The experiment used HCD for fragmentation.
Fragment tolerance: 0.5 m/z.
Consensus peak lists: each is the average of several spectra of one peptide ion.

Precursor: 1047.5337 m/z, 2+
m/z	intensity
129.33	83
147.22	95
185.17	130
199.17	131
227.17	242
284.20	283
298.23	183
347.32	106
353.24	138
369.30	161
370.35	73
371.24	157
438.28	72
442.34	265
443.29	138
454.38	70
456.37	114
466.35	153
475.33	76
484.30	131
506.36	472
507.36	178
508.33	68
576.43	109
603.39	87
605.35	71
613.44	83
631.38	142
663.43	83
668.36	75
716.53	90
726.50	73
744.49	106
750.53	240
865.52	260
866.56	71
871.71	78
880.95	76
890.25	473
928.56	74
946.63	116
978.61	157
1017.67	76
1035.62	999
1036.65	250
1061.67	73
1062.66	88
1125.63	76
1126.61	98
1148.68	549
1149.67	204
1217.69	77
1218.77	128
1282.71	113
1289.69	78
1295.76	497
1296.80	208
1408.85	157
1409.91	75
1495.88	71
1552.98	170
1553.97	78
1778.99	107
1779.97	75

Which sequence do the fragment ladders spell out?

From precursor m/z 1047.5337 and charge 2+, the neutral mass comes to 2093.053 Da.

The y-ion series, read from the C-terminus, with a start of 19.018 (water plus a proton):
y1 147.22: +128.20 = K/Q
y3 347.32: +200.10 = possibly A + E, or C + P, or L/I + S, or T + V
y4 475.33: +128.01 = K/Q
y5 576.43: +101.10 = T
y6 663.43: +87.00 = S
y7 750.53: +87.10 = S
y8 865.52: +114.99 = D
y9 978.61: +113.09 = L/I
y10 1035.62: +57.01 = G
y11 1148.68: +113.06 = L/I
y12 1295.76: +147.08 = F
y13 1408.85: +113.09 = L/I
y14 1495.88: +87.03 = S
y15 1552.98: +57.10 = G
y17 1778.99: +226.01 = possibly E + P, or L/I + L/I
Step from the final y ion to the whole peptide (MH+): 315.07 = possibly E + W

Partial sequence: <315.07><226.01>GSLFLGLDSST(K/Q)<200.10>(K/Q). L = Leu or Ile.

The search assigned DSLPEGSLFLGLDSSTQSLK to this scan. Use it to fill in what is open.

315.07 = DSL (calculated 315.143)
226.01 = PE (calculated 226.095)
200.10 = SL (calculated 200.116)
The whole peptide comes to 2093.053 Da, against 2093.053 measured.

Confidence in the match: firm
Fragment matches: 147.22: y_1+; 185.17: b_2-H2O+; 298.23: b_3-H2O+; 347.32: y_3+; 475.33: y_4+; 576.43: y_5+; 663.43: y_6+; 668.36: b_7-H2O+; 750.53: y_7+; 865.52: y_8+; 866.56: y_8+ iso1; 880.95: y_17-H2O++; 890.25: y_17++; 928.56: b_9-H2O+; 946.63: b_9+ or y_18++; 978.61: y_9+; 1017.67: y_10-H2O+; 1035.62: y_10+; 1036.65: y_10+ iso1; 1148.68: y_11+; 1149.67: y_11+ iso1; 1295.76: y_12+; 1296.80: y_12+ iso1; 1408.85: y_13+; 1409.91: y_13+ iso1; 1495.88: y_14+; 1552.98: y_15+; 1553.97: y_15+ iso1; 1778.99: y_17+; 1779.97: y_17+ iso1